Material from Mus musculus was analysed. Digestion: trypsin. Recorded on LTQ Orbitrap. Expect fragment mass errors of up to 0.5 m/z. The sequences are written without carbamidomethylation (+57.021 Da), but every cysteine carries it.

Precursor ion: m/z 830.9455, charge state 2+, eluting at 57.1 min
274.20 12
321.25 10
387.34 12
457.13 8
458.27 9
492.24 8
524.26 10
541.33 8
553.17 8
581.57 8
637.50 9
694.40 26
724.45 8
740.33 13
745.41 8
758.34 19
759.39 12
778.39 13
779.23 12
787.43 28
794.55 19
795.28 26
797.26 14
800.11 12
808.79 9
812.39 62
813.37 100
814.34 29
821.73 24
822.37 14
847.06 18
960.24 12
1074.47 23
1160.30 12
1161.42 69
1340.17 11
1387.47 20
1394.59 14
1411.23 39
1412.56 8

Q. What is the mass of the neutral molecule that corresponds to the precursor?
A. Neutral mass: 1659.876 Da; formula: (m/z − 1.00728) × 2.

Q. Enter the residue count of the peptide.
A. Its length is 15 residues.

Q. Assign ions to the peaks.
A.
* 321.25 = y3+
* 458.27 = y4+
* 847.06 = y8+
* 960.24 = y9+
* 1074.47 = y10+
* 1161.42 = y11+
* 1387.47 = y13+
* 694.40 = y13++
* 274.20 = b2+
* 1411.23 = b13+
* 797.26 = b7-NH3+
* 1394.59 = b13-NH3+
* 821.73 = parent-H2O++

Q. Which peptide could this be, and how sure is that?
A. {"CILLSNLSNTSHAPK(+6.02)": "99%"}

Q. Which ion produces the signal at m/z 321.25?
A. The peak at m/z 321.25 is assigned to y3+, which represents the last 3 residues (APK), charge 1+.